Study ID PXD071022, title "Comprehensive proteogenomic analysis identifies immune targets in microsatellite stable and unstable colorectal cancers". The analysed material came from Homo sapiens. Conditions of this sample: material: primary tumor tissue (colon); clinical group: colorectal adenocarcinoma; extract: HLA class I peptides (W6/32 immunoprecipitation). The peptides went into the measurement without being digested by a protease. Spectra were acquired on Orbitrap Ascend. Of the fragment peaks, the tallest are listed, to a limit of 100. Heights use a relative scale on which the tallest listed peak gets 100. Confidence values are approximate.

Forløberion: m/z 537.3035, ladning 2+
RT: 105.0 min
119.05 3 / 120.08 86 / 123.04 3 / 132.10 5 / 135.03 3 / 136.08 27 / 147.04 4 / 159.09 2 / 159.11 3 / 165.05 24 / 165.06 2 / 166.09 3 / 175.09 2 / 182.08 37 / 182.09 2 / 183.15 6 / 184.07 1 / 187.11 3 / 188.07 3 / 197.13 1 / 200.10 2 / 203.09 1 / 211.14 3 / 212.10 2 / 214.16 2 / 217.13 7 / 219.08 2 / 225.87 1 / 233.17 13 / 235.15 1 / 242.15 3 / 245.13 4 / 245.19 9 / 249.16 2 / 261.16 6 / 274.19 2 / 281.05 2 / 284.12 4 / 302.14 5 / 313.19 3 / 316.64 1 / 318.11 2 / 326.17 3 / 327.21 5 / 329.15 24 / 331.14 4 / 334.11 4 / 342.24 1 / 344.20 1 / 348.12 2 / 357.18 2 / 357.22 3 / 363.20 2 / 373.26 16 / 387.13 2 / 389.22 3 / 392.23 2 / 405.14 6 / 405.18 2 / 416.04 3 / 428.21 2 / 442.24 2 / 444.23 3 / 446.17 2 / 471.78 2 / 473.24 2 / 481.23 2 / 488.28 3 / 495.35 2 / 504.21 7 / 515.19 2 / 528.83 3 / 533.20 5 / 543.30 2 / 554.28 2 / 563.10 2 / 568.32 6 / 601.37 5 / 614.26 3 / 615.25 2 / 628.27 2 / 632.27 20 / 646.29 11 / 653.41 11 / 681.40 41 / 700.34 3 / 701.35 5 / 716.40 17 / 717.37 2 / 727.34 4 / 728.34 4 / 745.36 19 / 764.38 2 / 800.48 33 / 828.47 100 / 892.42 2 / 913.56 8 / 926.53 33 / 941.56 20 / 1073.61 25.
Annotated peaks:
274.19 → y2
373.26 → y3
488.28 → y4
601.37 → y5
716.40 → y6
926.53 → y8
245.13 → b2
473.24 → b4
701.35 → b6
217.13 → a2
1073.61 → parent
326.17 → PLD internal
554.28 → PLDLD internal
120.08 → Imm-F
Candidates:
#1 FPLDLDVRV, 99%
Mods: none
Chemical formula: C50H80N12O14
Calculated monoisotopic mass: 1072.5917 Da
Matched intensity: 26%
Bonds covered: 7 of 8
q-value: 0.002
Source protein: Phospholipid scramblase 3 (PLSCR3, Q9NRY6)
Organism: Homo sapiens
Precursor neutral mass: 1072.592 Da
Stretches of unproven order: R8-V9